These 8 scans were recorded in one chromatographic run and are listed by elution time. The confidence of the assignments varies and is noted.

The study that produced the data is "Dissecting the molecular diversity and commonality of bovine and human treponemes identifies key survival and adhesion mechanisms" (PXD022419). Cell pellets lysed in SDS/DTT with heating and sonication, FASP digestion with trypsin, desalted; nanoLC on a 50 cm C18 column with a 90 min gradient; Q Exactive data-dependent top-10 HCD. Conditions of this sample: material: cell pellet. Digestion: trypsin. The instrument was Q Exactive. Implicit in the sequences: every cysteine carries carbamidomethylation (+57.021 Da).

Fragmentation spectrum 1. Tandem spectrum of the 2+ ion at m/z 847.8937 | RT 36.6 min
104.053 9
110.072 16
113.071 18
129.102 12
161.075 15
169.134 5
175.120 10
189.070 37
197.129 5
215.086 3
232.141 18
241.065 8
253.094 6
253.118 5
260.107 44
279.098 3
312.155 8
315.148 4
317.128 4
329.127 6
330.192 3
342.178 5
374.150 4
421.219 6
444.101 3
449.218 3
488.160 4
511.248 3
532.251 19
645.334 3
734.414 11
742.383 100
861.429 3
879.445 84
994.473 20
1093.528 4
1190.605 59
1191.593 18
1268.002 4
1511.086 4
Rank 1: GMAMNPVDHPLGGGEGR, very high
Modifications: none | Elemental formula: C69H111N23O23S2 | Mass error: +3.8 ppm | Share of listed intensity explained: 79% | Bonds covered: 10 of 16 | Neutral mass: 1693.773 Da
Assignments:
104.053,immonium M
110.072,immonium H
161.075,a2
169.134,int. PV-CO
175.120,y1
189.070,b2
197.129,int. PV
232.141,y2
253.094,int. DH
260.107,b3
312.155,int. PVD
317.128,int. AMN
449.218,int. PVDH
488.160,b5-NH3
532.251,y6
645.334,y7
742.383,y8
861.429,y9-H2O
879.445,y9
994.473,y10
1190.605,y12

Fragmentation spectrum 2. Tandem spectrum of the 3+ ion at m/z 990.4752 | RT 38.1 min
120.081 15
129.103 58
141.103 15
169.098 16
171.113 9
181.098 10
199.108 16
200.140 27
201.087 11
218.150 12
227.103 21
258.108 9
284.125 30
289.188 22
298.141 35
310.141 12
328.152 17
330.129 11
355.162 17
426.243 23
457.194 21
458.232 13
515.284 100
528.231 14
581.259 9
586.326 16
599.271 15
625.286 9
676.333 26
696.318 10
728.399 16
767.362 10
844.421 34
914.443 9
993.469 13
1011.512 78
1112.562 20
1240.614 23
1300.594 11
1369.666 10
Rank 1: FAKEEAPAPTEEAASAEGATPADAAAPEAKA, high
Modifications: none | Elemental formula: C127H197N33O49 | Mass error: +3.4 ppm | Share of listed intensity explained: 83% | Bonds covered: 12 of 30 | Neutral mass: 2968.404 Da
Assignments:
120.081,immonium F
141.103,int. AP-CO
169.098,int. AP
171.113,int. PT-CO
181.098,int. PT-H2O
199.108,int. PT
200.140,y2-H2O
201.087,int. EA
218.150,y2
227.103,int. PE
258.108,int. AEG
284.125,int. PAD
289.188,y3
298.141,int. EAP
310.141,int. PTE-H2O
328.152,int. PTE
330.129,int. EEA
355.162,int. PADA
457.194,int. PTEE
515.284,y5
528.231,int. PTEEA
586.326,y6
599.271,int. PTEEAA
625.286,int. PAPTEE
676.333,b6
728.399,y8
844.421,b8
1011.512,y11
1112.562,y12
1240.614,y14
1300.594,b12
1369.666,y15

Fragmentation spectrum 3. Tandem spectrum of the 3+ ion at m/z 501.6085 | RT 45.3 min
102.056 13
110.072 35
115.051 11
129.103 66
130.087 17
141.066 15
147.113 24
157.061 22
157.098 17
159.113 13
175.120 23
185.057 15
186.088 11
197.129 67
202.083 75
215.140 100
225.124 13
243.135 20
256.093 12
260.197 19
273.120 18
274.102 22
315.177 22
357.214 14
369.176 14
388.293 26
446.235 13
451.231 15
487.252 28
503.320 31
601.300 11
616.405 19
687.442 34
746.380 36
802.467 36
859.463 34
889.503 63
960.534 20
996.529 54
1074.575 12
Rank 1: ELVSNASDALDKLK, moderate / EIVSNASDALDKLK, very low
Neutral mass: 1501.804 Da
Assignments (best match):
102.056,a1
129.103,y1-H2O
130.087,y1-NH3
147.113,y1
186.088,int. NA
202.083,int. SN
215.140,a2
225.124,b2-H2O
243.135,b2
256.093,int. ASD-H2O
260.197,y2
273.120,int. SNA
274.102,int. ASD
357.214,int. LDK
388.293,y3
503.320,y4
616.405,y5
687.442,y6
802.467,y7
889.503,y8
960.534,y9
1074.575,y10
Looks chimeric with: IPSPIHLSNVVGDR, charge 3, m/z 501.95; its peaks: y1 175.120, y4 446.235, y7 746.380, y8 859.463, y9 996.529

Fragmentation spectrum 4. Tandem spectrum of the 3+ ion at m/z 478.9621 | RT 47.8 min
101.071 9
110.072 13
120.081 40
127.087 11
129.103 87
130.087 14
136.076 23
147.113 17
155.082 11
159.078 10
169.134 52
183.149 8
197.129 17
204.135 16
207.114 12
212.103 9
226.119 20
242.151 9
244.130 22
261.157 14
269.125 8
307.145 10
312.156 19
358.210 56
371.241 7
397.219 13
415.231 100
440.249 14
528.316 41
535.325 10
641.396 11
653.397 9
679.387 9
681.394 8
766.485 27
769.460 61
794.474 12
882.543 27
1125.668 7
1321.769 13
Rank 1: IPVDKIGALIGPGGK, very high
Modifications: none | Elemental formula: C66H115N17O18 | Mass error: +2.7 ppm | Share of listed intensity explained: 78% | Bonds covered: 10 of 14 | Neutral mass: 1433.864 Da
Assignments:
127.087,int. GP-CO
129.103,y1-H2O
130.087,y1-NH3
147.113,y1
155.082,int. GP
169.134,int. PV-CO
183.149,a2
197.129,int. PV
204.135,y2
212.103,int. GPG
242.151,int. IGA
244.130,y3-NH3
261.157,y3
269.125,int. GPGG
312.156,int. PVD
358.210,y4
415.231,y5
440.249,int. PVDK
528.316,y6
535.325,b5-H2O
641.396,y7
766.485,a8
769.460,y9
794.474,b8
882.543,y10
1125.668,y12

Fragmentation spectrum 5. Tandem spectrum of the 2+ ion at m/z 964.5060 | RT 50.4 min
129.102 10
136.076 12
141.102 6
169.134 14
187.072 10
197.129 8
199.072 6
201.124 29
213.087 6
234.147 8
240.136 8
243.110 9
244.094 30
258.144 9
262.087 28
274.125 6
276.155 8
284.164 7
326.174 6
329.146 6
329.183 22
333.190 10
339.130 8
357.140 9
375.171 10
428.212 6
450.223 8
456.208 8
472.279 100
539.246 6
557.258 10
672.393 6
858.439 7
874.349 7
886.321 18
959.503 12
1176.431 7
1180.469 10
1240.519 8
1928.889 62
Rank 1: GEGLVNQASITGESLPVEK, high
Modifications: none | Elemental formula: C82H138N22O31 | Mass error: +3.9 ppm | Share of listed intensity explained: 34% | Bonds covered: 6 of 18 | Neutral mass: 1926.997 Da
Assignments:
129.102,y1-H2O
187.072,b2
244.094,b3
258.144,y2-H2O
276.155,y2
326.174,int. PVE
472.279,y4
672.393,y6
959.503,y9

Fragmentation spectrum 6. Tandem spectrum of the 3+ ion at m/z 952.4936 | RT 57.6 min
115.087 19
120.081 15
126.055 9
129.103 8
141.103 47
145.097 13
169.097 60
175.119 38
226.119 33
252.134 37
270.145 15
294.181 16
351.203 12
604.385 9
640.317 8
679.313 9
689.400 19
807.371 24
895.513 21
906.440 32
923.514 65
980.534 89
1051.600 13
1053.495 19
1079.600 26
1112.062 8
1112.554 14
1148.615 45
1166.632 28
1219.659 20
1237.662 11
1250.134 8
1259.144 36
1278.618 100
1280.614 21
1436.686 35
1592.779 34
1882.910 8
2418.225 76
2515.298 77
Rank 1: ATPAPPVGPALGPHGVSAPQFVQQFNDR, high
Modifications: none | Elemental formula: C129H195N37O37 | Mass error: +2.6 ppm | Share of listed intensity explained: 57% | Bonds covered: 10 of 27 | Neutral mass: 2854.459 Da
Assignments:
120.081,immonium F
141.103,int. PA-CO
145.097,a2
169.097,int. PA
175.119,y1
226.119,int. PQ
252.134,b3-H2O
270.145,b3
294.181,int. PPV
351.203,int. PPVG
679.313,y5
807.371,y6
906.440,y7
1278.618,y10
1436.686,y12
1592.779,y14
2418.225,y23
2515.298,y24

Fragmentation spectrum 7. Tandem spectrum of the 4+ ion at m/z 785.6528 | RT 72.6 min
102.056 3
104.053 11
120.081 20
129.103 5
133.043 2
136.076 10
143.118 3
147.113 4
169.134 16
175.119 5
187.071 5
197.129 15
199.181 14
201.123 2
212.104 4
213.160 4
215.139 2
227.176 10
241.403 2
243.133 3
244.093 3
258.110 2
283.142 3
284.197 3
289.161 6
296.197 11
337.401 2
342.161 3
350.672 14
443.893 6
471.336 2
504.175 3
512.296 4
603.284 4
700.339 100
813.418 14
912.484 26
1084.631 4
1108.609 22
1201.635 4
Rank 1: IIGIDLGTTNSCVAIMEGGEPVVIPNAEGGR, high
Modifications: only the fixed ones | Elemental formula: C133H223N37O46S2 | Mass error: +4.2 ppm | Share of listed intensity explained: 79% | Bonds covered: 9 of 30 | Neutral mass: 3138.582 Da
Assignments:
102.056,immonium E
104.053,immonium M
133.043,immonium C(cam)
169.134,int. PV-CO
175.119,y1
187.071,int. EG
197.129,int. PV
199.181,a2
212.104,int. PN
213.160,int. VI
227.176,b2
244.093,int. EGG
258.110,int. AEG
284.197,b3
289.161,y3
296.197,int. PVV
342.161,y7-NH3²⁺
350.672,y7²⁺
603.284,y6
700.339,y7
813.418,y8
912.484,y9
1108.609,y11

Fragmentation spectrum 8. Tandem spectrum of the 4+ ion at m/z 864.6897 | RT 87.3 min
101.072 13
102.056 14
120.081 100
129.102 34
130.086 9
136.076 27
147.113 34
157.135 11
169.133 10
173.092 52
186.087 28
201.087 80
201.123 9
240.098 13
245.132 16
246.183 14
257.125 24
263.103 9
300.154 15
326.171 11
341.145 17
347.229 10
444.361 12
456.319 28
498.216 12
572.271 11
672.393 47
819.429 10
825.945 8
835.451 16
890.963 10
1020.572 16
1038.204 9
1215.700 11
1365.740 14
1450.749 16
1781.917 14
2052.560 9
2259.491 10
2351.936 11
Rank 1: AEVTDVANAIFDGTSAIMLSGETAAGKYPVETVK, high
Modifications: none | Elemental formula: C151H243N37O53S | Mass error: +3.4 ppm | Share of listed intensity explained: 72% | Bonds covered: 9 of 33 | Neutral mass: 3454.730 Da
Assignments:
102.056,immonium E
120.081,immonium F
129.102,y1-H2O
130.086,y1-NH3
136.076,immonium Y
147.113,y1
173.092,a2
186.087,int. AN
201.087,b2
201.123,int. VT
245.132,int. IM
246.183,y2
257.125,int. ANA
263.103,int. FD
300.154,b3
326.171,int. PVE
347.229,y3
498.216,b5-H2O
672.393,y6
835.451,y7
890.963,y17²⁺
1020.572,y9